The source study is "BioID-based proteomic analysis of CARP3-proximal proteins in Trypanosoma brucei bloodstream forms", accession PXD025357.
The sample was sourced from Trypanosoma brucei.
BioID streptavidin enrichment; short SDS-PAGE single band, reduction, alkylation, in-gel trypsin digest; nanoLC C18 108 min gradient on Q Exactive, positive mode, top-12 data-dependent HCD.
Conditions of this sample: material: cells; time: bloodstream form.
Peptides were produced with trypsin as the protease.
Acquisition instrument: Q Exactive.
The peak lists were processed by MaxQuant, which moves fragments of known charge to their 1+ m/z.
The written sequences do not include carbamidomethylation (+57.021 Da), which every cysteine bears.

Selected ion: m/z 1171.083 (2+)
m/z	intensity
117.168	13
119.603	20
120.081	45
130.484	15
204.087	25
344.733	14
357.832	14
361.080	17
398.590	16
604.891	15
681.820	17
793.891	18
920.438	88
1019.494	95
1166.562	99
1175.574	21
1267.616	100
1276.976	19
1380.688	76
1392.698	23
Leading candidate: VDTFEQQILTFVNNANANFR [fairly high, 90%]
Elemental formula: C104H157N29O33; Share of listed intensity explained: 70%; Bonds covered: 5 of 19; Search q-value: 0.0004; Protein match: Invariant surface glycoprotein, putative (Tb05.29K2.330, Q57VX4); Residues: 67-86; Species: Trypanosoma brucei
Ions assigned:
117.168	13	none
119.603	20	none
120.081	45	immonium F
130.484	15	none
204.087	25	none
344.733	14	none
357.832	14	none
361.080	17	none
398.590	16	none
604.891	15	none
681.820	17	none
793.891	18	none
920.438	88	y8
1019.494	95	y9
1166.562	99	y10
1175.574	21	b10
1267.616	100	y11
1276.976	19	none
1380.688	76	y12
1392.698	23	none